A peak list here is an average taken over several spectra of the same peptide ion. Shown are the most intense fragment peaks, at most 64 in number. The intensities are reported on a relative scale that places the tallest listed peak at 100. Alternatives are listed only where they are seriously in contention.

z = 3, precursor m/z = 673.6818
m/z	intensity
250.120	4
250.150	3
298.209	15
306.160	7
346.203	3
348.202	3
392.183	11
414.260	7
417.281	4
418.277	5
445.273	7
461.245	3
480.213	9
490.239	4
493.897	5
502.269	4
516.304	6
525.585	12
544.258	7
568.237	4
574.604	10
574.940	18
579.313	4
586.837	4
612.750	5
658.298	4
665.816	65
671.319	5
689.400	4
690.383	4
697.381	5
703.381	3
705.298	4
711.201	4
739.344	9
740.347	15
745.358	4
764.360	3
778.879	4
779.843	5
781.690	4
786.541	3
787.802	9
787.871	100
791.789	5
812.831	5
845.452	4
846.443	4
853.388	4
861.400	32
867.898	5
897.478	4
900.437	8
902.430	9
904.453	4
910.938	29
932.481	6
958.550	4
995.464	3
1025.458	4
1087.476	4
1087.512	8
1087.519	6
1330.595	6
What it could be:
1. VVVFPFPFQ[Deamidated]GHFNPVMR [55%]
2. VVVFPFPFQGHFN[Deamidated]PVMR [40%]
The site of the modification is ambiguous.
Labelled peaks (first sequence): 306.160 -> y2, 502.269 -> y4, 900.437 -> y7, 1330.595 -> y11, 665.816 -> y11^2, 739.344 -> y12^2, 787.871 -> y13^2, 861.400 -> y14^2, 574.604 -> y14^3, 910.938 -> y15^2, 298.209 -> b3, 445.273 -> b4, 689.400 -> b6, 902.430 -> y15-NH3^2, 417.281 -> a4, 346.203 -> int VVF, 568.237 -> int PFQ[Deamidated]GH, 574.940 -> y14^3 isotope

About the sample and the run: Sample: Zea mays. Fragmentation technique: CID.